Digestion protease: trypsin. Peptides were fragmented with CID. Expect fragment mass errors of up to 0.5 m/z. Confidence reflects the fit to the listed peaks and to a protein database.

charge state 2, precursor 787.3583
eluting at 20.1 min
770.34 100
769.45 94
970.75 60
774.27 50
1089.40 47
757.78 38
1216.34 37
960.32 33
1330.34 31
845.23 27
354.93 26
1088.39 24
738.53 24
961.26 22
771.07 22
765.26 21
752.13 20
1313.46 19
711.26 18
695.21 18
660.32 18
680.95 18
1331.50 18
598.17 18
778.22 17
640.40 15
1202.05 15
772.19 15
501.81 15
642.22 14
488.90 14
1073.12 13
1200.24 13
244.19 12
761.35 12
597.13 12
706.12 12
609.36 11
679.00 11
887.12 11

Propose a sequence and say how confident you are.
SGNVQQDANSAEEPK (high, 99%)

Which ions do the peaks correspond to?
244.19: y2
597.13: b6-NH3
642.22: y6-H2O
660.32: y6
711.26: b7-H2O
774.27: y7
778.22: prec-H2O(2+)
845.23: y8
960.32: y9
961.26: y9 13C
1088.39: y10
1216.34: y11
1313.46: b13-NH3
1330.34: b13
1331.50: b13 13C

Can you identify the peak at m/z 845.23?
The identity of the m/z 845.23 peak is y8: the last 8 residues (ANSAEEPK), charge 1+.

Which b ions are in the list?
b13.

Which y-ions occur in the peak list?
y2, y6, y7, y8, y9, y10 and y11.

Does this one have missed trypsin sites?
None.